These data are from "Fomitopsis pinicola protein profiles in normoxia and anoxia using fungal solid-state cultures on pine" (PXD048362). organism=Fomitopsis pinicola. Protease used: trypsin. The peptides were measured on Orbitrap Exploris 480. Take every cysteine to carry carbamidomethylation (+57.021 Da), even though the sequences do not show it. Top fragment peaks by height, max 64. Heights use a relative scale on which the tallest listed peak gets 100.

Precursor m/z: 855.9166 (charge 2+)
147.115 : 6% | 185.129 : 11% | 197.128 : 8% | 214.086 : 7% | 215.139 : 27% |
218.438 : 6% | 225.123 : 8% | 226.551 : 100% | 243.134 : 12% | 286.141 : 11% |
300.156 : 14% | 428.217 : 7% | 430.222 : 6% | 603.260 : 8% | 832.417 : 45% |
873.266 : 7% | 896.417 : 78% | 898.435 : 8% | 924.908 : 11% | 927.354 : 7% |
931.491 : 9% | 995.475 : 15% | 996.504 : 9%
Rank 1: EIESSGLVPGDM(+15.99)VSFK (very likely)
Modifications: oxidation on M12
Formula: C74H119N17O27S
Theoretical neutral mass: 1709.8182 Da
Intensity explained: 50%
Cleavages seen: 5 of 15
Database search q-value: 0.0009
From protein: Plasma membrane ATPase (FOMPIDRAFT_1025507, S8FCA1)
Residues: 198-213
Precursor neutral mass: 1709.819 Da
Peak labels: 147.115 = y1, 215.139 = a2, 225.123 = b2-H2O, 243.134 = b2, 603.260 = b6, 832.417 = y8-CH4SO, 896.417 = y8, 931.491 = y9-CH4SO, 995.475 = y9